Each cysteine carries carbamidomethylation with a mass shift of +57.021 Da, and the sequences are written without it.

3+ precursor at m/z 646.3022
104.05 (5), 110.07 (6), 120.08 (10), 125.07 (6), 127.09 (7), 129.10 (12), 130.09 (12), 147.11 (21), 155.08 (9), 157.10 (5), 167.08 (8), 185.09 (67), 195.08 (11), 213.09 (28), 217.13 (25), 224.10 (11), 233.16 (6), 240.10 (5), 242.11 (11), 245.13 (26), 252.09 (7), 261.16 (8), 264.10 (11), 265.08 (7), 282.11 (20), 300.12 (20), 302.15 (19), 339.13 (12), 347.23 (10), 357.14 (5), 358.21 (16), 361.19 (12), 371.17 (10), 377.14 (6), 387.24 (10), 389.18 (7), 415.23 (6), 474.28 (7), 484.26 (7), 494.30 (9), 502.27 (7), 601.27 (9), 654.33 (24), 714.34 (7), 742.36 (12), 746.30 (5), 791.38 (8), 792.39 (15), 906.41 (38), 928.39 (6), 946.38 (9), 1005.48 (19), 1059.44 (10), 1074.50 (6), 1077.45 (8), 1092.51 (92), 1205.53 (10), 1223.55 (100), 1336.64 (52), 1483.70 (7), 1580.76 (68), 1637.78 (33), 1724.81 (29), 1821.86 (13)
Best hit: DPSGPFLMSVDHCFSIK
Estimated probability: 99%
Modifications: only the fixed ones
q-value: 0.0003
Observed mass: 1935.885 Da
Order not shown by the fragments: S15-I16
Annotation:
104.05 immonium M
110.07 immonium H
120.08 immonium F
127.09 int. GP-CO
129.10 y1-H2O
130.09 y1-NH3
147.11 y1
155.08 int. GP
185.09 a2
195.08 b2-H2O
213.09 b2
217.13 int. PF-CO
224.10 int. PSG-H2O
242.11 int. PSG
245.13 int. PF
282.11 b3-H2O
300.12 b3
302.15 int. GPF
339.13 b4-H2O
347.23 y3
357.14 b4
358.21 int. PFL
389.18 int. SGPF
415.23 int. GPFL
494.30 y4
654.33 y5
714.34 b7
742.36 y12^2+
791.38 y6
906.41 y7
1005.48 y8
1074.50 y9-H2O
1092.51 y9
1205.53 y10-H2O
1223.55 y10
1336.64 y11
1483.70 y12
1580.76 y13
1637.78 y14
1724.81 y15
1821.86 y16

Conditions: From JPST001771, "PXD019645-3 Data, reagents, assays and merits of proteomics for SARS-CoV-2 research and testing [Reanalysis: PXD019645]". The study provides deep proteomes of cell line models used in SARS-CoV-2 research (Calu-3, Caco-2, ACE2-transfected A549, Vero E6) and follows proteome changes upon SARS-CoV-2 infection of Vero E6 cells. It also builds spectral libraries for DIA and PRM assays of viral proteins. Conditions of this sample: material: cells. Peptides were generated by digestion with trypsin. MS instrument: Orbitrap Fusion Lumos.